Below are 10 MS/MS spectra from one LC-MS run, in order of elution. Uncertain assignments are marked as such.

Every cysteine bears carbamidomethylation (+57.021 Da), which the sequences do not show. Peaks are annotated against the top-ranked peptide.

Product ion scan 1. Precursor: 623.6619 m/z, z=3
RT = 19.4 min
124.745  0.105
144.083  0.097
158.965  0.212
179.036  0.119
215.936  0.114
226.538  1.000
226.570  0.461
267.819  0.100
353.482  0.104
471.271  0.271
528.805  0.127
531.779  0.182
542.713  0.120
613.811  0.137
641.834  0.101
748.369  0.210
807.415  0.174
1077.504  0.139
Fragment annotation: no ion series assigned
Call: none found

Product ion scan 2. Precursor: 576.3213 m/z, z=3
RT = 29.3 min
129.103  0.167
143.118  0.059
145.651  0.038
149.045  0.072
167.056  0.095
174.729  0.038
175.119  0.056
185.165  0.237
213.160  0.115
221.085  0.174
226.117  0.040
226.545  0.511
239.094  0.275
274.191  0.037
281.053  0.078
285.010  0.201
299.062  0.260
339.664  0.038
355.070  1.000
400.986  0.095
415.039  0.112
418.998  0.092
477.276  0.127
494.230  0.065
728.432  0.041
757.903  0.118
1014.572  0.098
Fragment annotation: no ion series assigned
Call: unidentified

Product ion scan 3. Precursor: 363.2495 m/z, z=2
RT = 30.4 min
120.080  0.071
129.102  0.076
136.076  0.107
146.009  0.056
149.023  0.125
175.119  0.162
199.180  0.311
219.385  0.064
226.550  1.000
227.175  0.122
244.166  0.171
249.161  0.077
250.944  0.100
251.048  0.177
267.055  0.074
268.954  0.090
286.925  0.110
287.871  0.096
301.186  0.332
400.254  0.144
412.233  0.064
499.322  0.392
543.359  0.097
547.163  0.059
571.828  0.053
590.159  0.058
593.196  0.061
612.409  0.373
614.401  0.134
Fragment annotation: [(499.322, "y5"), (612.409, "y6"), (301.186, "y3"), (199.180, "a2"), (244.166, "y2"), (400.254, "y4"), (227.175, "b2"), (129.102, "y1-H2O")]
Call: ILVVGPK (confidence 0.95)
Molecular formula: C35H64N8O8; Theoretical neutral mass: 724.4847 Da; Error: -0.4 ppm; Cleavages seen: 5 of 6; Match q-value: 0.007

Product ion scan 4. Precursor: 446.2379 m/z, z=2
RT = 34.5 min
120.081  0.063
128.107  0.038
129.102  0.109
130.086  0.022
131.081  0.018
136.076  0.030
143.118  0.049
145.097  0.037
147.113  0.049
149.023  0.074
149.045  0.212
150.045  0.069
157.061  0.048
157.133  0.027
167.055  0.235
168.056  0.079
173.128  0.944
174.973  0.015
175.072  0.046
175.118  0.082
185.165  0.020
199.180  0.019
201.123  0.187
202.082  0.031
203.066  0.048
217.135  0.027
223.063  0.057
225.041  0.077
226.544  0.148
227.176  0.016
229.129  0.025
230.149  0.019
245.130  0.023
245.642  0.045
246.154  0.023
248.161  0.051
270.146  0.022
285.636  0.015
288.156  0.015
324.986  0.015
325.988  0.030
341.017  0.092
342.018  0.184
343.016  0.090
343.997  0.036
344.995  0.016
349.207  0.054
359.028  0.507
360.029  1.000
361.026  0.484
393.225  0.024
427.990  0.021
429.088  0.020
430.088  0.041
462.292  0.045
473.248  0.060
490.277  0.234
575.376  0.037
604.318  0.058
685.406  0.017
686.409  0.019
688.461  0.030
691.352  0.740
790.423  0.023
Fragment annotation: [(173.128, "a2"), (691.352, "y6"), (490.277, "y4"), (201.123, "b2"), (175.118, "y1"), (120.081, "imm(F)"), (473.248, "y4-NH3"), (604.318, "y5"), (245.642, "y4(2+)"), (229.129, "y2-NH3"), (393.225, "y3"), (790.423, "y7"), (246.154, "y2"), (270.146, "b3-H2O"), (288.156, "b3")]
Call: TVSNPFAR (confidence 0.98)
Molecular formula: C39H62N12O12; Theoretical neutral mass: 890.4610 Da; Error: +0.3 ppm; Cleavages seen: 7 of 7; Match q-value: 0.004
Likely co-fragmented peptide: SDLIITTK, 2+, precursor 445.76. Ions: y1 147.113, b2 203.066, y2 248.161, y3 349.207, y4 462.292, y5 575.376, y6 688.461

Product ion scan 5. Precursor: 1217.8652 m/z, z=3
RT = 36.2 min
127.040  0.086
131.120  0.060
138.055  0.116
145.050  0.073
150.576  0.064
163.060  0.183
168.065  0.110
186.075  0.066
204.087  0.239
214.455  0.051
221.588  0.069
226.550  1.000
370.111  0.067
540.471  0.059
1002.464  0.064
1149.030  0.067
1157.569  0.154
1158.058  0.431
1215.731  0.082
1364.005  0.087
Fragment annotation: no ion series assigned
Call: unidentified

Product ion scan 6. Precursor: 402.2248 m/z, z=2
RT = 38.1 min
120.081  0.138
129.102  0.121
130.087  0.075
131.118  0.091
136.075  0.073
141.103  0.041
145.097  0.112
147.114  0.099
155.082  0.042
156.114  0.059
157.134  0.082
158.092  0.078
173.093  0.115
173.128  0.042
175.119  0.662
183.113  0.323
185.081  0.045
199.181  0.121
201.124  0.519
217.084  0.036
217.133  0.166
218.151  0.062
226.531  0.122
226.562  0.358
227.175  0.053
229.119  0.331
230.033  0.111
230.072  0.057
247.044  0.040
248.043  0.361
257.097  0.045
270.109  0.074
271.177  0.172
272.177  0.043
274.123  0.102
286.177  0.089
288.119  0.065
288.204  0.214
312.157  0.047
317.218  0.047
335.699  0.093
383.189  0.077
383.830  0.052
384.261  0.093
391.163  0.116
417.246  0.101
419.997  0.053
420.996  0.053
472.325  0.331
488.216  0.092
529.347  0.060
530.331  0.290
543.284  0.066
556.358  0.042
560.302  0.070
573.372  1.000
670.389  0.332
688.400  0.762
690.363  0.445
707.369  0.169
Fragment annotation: no ion series assigned
Call: unidentified

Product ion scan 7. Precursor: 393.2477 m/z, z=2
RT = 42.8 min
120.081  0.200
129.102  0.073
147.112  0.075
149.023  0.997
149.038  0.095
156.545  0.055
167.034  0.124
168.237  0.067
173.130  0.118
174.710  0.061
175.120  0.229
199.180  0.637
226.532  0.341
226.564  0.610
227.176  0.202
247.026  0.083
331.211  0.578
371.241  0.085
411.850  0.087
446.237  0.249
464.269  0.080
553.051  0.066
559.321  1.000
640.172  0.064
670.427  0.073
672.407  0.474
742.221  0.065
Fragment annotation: [(559.321, "y5"), (199.180, "a2"), (331.211, "y3"), (672.407, "y6"), (446.237, "y4"), (175.120, "y1"), (227.176, "b2")]
Call: LLLDGVR (confidence 0.75); alternatively ILLDGVR (confidence 0.10)
I/L variants: identical fragment masses.

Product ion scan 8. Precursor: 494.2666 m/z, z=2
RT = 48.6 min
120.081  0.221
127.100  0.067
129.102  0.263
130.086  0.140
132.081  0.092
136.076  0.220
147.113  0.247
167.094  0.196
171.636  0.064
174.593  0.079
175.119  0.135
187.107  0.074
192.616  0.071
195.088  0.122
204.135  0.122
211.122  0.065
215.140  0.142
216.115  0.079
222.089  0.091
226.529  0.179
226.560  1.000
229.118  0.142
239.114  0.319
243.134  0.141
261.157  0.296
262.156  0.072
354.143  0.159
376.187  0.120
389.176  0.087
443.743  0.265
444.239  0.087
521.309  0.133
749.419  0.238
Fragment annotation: [(239.114, "b2"), (129.102, "y1-H2O"), (147.113, "y1"), (749.419, "y7"), (136.076, "imm(Y)"), (130.086, "y1-NH3"), (204.135, "y2"), (187.107, "y2-NH3"), (192.616, "y4-H2O(2+)"), (211.122, "a2")]
Call: HTAYLPTGK (confidence 0.55)

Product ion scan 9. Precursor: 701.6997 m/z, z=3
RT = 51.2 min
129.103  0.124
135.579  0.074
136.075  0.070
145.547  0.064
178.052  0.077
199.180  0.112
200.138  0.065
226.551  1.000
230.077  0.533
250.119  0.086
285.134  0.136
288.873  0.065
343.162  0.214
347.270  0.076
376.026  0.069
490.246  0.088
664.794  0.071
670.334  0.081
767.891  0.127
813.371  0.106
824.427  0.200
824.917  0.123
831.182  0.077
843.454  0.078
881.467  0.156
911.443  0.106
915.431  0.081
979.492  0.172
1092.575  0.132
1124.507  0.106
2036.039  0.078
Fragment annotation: no ion series assigned
Call: no confident match

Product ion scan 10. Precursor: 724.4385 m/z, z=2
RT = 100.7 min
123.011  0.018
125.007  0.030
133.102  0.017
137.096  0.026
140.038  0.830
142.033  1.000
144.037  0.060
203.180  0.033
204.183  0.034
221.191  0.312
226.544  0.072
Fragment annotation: no ion series assigned
Call: not identified

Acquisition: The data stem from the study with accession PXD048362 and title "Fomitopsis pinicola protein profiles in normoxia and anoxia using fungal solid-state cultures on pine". Organism: Fomitopsis pinicola. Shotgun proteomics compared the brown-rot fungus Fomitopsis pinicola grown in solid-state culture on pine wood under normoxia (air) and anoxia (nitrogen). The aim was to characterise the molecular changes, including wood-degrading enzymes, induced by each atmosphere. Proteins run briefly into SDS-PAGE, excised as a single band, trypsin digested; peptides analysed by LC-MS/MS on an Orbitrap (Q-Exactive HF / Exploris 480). The peptides come from proteins digested with trypsin. Source instrument: Orbitrap Exploris 480.